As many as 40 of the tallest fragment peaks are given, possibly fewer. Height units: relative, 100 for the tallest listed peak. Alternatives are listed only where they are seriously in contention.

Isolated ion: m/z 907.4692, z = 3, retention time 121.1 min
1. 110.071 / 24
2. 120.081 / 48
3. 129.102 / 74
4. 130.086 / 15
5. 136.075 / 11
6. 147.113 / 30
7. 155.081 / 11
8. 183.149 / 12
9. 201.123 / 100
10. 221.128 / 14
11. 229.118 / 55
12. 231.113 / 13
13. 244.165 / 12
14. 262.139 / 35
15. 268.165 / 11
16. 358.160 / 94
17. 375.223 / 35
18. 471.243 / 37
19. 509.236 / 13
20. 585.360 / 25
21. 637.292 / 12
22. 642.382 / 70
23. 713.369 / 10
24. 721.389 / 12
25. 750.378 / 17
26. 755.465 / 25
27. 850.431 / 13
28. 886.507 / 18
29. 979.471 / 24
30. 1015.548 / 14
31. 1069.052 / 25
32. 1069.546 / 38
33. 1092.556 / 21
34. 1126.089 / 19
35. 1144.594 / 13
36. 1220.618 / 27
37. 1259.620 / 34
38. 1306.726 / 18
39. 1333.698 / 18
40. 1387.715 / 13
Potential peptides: {"DIEIIHEELQLKDEEMIGPILDK": "confident"}
Formula: C120H198N28O41S | Calculated mass: 2719.3990 Da | Precursor error: -4.9 ppm | From protein: Obg-like ATPase 1 (Ola1, Q9CZ30) | Organism: Mus musculus | Neutral mass: 2719.386 Da | Residues whose order the peaks leave open: D1-I2, P19-I20
Fragment annotation:
1. 110.071 / 24 <imm. H>
2. 120.081 / 48 <n/a>
3. 129.102 / 74 <y1-H2O+>
4. 130.086 / 15 <y1-NH3+>
5. 136.075 / 11 <n/a>
6. 147.113 / 30 <y1+>
7. 155.081 / 11 <int(GP)>
8. 183.149 / 12 <n/a>
9. 201.123 / 100 <a2+>
10. 221.128 / 14 <n/a>
11. 229.118 / 55 <b2+>
12. 231.113 / 13 <n/a>
13. 244.165 / 12 <n/a>
14. 262.139 / 35 <y2+>
15. 268.165 / 11 <int(IGP)>
16. 358.160 / 94 <b3+>
17. 375.223 / 35 <y3+>
18. 471.243 / 37 <b4+>
19. 509.236 / 13 <int(IHEE)>
20. 585.360 / 25 <y5+>
21. 637.292 / 12 <n/a>
22. 642.382 / 70 <y6+>
23. 713.369 / 10 <n/a>
24. 721.389 / 12 <b6+>
25. 750.378 / 17 <n/a>
26. 755.465 / 25 <y7+>
27. 850.431 / 13 <b7+>
28. 886.507 / 18 <y8+>
29. 979.471 / 24 <b8+>
30. 1015.548 / 14 <y9+>
31. 1069.052 / 25 <y18++>
32. 1069.546 / 38 <y18++ isotope>
33. 1092.556 / 21 <b9+>
34. 1126.089 / 19 <n/a>
35. 1144.594 / 13 <y10+>
36. 1220.618 / 27 <b10+>
37. 1259.620 / 34 <y11+>
38. 1306.726 / 18 <n/a>
39. 1333.698 / 18 <b11+>
40. 1387.715 / 13 <y12+>

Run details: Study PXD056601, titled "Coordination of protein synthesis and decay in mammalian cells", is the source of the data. In terms of species, the sample is from Mus musculus. The study asks how changes in global protein synthesis rates alter protein degradation and dilution rates in mammalian cells. It combines live-cell imaging and modelling with label-free proteomics of mouse fibroblasts (NIH/3T3) and mouse embryonic stem cells (CGR8) treated with cycloheximide or DMSO vehicle. Protease for the digest: trypsin. Instrument used: Orbitrap Exploris 480. Fragmentation used: HCD.